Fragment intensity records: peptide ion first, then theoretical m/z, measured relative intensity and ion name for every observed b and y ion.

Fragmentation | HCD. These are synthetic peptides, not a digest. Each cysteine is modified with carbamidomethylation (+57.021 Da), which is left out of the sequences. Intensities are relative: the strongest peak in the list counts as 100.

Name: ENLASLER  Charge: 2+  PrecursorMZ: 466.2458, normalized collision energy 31
504.278: 100 y4; 575.315: 84 y5; 175.119: 63 y1; 688.399: 36 y6
244.093: 28 b2; 417.246: 17 y3; 304.162: 11 y2; 802.442: 7 y7
357.177: 5 b3

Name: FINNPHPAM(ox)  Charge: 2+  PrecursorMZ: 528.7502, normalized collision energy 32
796.341: 100 y7; 334.143: 68 y3; 568.255: 61 y5; 261.160: 29 b2
471.202: 18 y4; 166.053: 15 y1; 909.425: 11 y8; 682.298: 11 y6
375.203: 10 b3; 237.090: 6 y2; 489.246: 4 b4; 723.357: 3 b6
455.216: 2 y8^2; 891.447: 2 b8; 586.298: 1 b5; 362.182: 1 b6^2
398.674: 1 y7^2; 284.631: 1 y5^2; 341.652: 1 y6^2

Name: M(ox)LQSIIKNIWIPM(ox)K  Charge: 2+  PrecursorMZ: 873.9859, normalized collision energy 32
391.201: 100 y3; 389.185: 13 b3; 1356.771: 11 b11; 294.148: 10 y2
261.127: 8 b2; 1057.607: 8 b9; 504.285: 7 y4; 1243.687: 6 b10
147.113: 6 y1; 589.301: 5 b5; 476.217: 5 b4; 702.385: 5 b6
1045.586: 4 y8; 944.523: 3 b8; 690.364: 2 y5; 1358.786: 2 y11
917.491: 2 y7; 1271.754: 2 y10; 743.926: 2 y12^2; 622.347: 2 b10^2
830.480: 1 b7; 1486.845: 1 y12; 529.307: 1 b9^2

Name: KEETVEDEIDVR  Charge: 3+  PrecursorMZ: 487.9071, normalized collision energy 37
274.187: 100 y2; 389.214: 38 y3; 175.119: 22 y1; 502.298: 18 y4
746.368: 15 y6; 488.235: 14 b4; 587.304: 14 b5; 631.341: 12 y5
258.145: 7 b2; 831.373: 7 b7; 387.187: 7 b3; 875.411: 6 y7
716.346: 4 b6; 960.416: 3 b8; 195.111: 2 y3^2; 251.653: 1 y4^2

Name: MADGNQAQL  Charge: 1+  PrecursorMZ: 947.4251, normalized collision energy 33
489.176: 100 b5; 617.235: 85 b6; 688.272: 58 b7; 318.112: 54 b3
203.085: 34 b2; 260.160: 30 y2; 375.133: 21 b4; 459.256: 8 y4
816.331: 6 b8; 331.198: 4 y3

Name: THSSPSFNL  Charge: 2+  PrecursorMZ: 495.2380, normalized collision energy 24
597.263: 100 b6; 744.331: 87 b7; 858.374: 75 b8; 246.145: 50 y2
132.102: 32 y1; 429.691: 23 b8^2; 413.178: 19 b4; 372.669: 12 b7^2
239.114: 11 b2; 577.298: 7 y5; 393.213: 6 y3; 326.146: 5 b3
299.135: 3 b6^2; 510.231: 3 b5; 255.619: 1 b5^2

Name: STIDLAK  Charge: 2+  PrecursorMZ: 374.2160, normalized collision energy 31
446.261: 100 y4; 218.150: 99 y2; 147.113: 99 y1; 559.345: 82 y5
331.234: 65 y3; 189.087: 45 b2; 660.393: 17 y6; 330.700: 2 y6^2

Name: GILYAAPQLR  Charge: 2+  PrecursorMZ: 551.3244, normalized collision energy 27
655.389: 100 y6; 818.452: 70 y7; 513.314: 63 y4; 584.352: 54 y5
284.197: 54 b3; 171.113: 33 b2; 931.536: 14 y8; 466.272: 8 y8^2
409.730: 7 y7^2; 518.297: 6 b5; 447.260: 5 b4; 589.334: 4 b6
175.119: 3 y1; 292.679: 2 y5^2; 416.262: 1 y3; 288.203: 1 y2
328.198: 1 y6^2; 927.530: 1 b9; 522.814: 1 y9^2; 814.446: 1 b8
686.387: 1 b7

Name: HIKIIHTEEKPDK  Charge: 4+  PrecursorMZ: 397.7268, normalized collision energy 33
359.193: 100 y3; 251.150: 86 b2; 262.140: 58 y2; 147.113: 53 y1
492.243: 42 y8^2; 180.100: 35 y3^2; 371.740: 30 b6^2; 551.306: 25 b9^2
492.329: 24 b4; 423.714: 24 y7^2; 605.413: 22 b5; 486.785: 21 b8^2